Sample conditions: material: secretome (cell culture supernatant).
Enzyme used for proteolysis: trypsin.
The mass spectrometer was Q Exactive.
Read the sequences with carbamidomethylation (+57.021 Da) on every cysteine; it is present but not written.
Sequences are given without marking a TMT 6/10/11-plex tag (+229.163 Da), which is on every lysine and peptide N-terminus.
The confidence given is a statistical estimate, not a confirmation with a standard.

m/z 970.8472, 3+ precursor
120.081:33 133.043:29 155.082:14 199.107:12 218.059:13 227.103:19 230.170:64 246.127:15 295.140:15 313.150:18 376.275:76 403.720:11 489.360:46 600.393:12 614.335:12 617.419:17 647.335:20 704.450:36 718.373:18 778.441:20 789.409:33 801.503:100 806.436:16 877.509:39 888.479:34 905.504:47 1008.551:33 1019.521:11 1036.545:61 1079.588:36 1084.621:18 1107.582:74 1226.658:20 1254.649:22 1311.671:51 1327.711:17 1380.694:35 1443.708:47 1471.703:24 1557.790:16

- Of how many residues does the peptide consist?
  22 residues in total.

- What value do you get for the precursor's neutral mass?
  2909.520 Da, i.e. (m/z − 1.00728) × 3.

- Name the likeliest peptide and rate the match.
  YRDAAVMAFGCILEGPEPSQLK (0.99)

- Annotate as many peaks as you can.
  F immonium 120.081, C(cam) immonium 133.043, internal GP 155.082, internal PE-CO 199.107, internal GC 218.059, internal PE 227.103, intact tag 230.170, internal PSQ-H2O 295.140, internal PSQ 313.150, y1 376.275, b5 2+ 403.720, y2 489.360, y3-NH3 600.393, y3 617.419, b3-NH3 647.335, y4 704.450, b4-NH3 718.373, a5 778.441, b5-NH3 789.409, y5 801.503, b5 806.436, a6 877.509, b6-NH3 888.479, b6 905.504, a7 1008.551, b7-NH3 1019.521, b7 1036.545, a8 1079.588, y8 1084.621, b8 1107.582, a9 1226.658, b9 1254.649, b10 1311.671, a11 1443.708, b11 1471.703

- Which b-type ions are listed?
  b5, b6, b7, b8, b9, b10 and b11.

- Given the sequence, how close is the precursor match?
  The error is +0.4 ppm, given a calculated m/z of 970.8468.

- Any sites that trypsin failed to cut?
  1, located after R2.